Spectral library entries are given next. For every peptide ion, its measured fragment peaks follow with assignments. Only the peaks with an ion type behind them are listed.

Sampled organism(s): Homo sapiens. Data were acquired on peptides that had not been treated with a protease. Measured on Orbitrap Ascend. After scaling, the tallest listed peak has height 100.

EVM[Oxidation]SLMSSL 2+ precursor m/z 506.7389
776.33 | 13% <b7-H2O>
707.31 | 16% <b6>
689.30 | 18% <b6-H2O>
576.27 | 30% <b5>
558.26 | 82% <b5-H2O>
548.27 | 14% <a5>
479.20 | 12% <internal M[Oxidation]SLM>
463.19 | 17% <b4>
445.18 | 51% <b4-H2O>
376.15 | 16% <b3>
358.14 | 67% <b3-H2O>
348.16 | 23% <a3>
306.17 | 12% <y3>
288.16 | 12% <y3-H2O>
235.08 | 22% <internal M[Oxidation]S>
229.12 | 11% <b2>
219.13 | 100% <y2>
201.12 | 73% <a2>
175.07 | 15% <internal SS>
147.08 | 18% <internal SS-CO>
132.10 | 60% <y1>
Posterior probability: 99%

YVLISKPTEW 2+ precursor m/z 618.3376
1072.61 | 3% <y9>
973.54 | 82% <y8>
860.45 | 30% <y7>
747.37 | 44% <y6>
660.34 | 10% <y5>
532.24 | 40% <y4>
514.23 | 3% <y4-H2O>
376.22 | 17% <b3>
328.15 | 6% <internal PTE>
316.13 | 6% <y2-H2O>
310.14 | 4% <internal PTE-H2O>
263.14 | 39% <b2>
235.14 | 100% <a2>
227.18 | 3% <internal LI>
216.13 | 16% <internal SK>
205.10 | 10% <y1>
201.12 | 4% <internal IS>
199.18 | 11% <internal LI-CO>
159.09 | 6% <immonium W>
136.08 | 53% <immonium Y>
Posterior probability: 99%

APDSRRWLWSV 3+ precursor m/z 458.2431
1301.67 | 100% <y10>
1255.63 | 86% <b10>
1237.62 | 28% <b10-H2O>
1227.64 | 53% <a10>
1204.62 | 70% <y9>
1168.60 | 36% <b9>
1140.61 | 53% <a9>
1089.60 | 68% <y8>
982.53 | 35% <b8>
954.52 | 13% <a8>
205.12 | 15% <y2>
159.09 | 20% <immonium W>
Posterior probability: 99%